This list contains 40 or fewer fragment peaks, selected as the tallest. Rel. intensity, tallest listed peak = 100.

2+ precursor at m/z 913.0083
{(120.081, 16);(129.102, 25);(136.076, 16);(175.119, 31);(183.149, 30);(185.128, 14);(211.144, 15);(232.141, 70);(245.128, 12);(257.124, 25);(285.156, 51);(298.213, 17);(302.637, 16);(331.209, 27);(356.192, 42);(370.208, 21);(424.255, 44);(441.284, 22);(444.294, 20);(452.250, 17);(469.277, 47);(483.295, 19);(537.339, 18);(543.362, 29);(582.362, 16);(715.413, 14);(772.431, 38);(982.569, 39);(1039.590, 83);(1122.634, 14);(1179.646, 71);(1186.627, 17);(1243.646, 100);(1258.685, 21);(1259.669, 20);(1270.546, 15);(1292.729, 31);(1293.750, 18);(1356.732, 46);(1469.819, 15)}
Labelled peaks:
mz,ion
129.102,a2
175.119,y1
183.149,internal PL-CO
185.128,internal AL
211.144,internal PL
232.141,y2
257.124,internal GQA
285.156,b3
298.213,internal ALL
331.209,y3
356.192,b4
370.208,internal GQAL
441.284,a5
444.294,y4
452.250,b5-NH3
469.277,b5
543.362,y5
582.362,b6
715.413,y7
772.431,y8
982.569,y10
1039.590,y11
1122.634,y12-CH4SO
1179.646,y13-CH4SO
1186.627,y12
1243.646,y13
1292.729,y14-CH4SO
1356.732,y14
1469.819,y15
Call: VGQALLGM(ox)GPLGGDVLVGR (confidence 0.99)
Precursor error: +5.1 ppm | Intensity explained: 82% | Cleavages seen: 14 of 18 | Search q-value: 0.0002 | Taxon: Brachypodium distachyon | Stretches of unproven order: V1-Q3, P10-L11, G13-D14

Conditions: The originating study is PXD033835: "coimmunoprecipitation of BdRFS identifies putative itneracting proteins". The sample was obtained from Brachypodium distachyon. Recorded for this sample: material: leaf; health: healthy; extract: co-immunoprecipitation eluate, in-gel trypsin digest. The digesting enzyme was trypsin. Fragmentation was carried out by HCD, with Q Exactive HF as the instrument.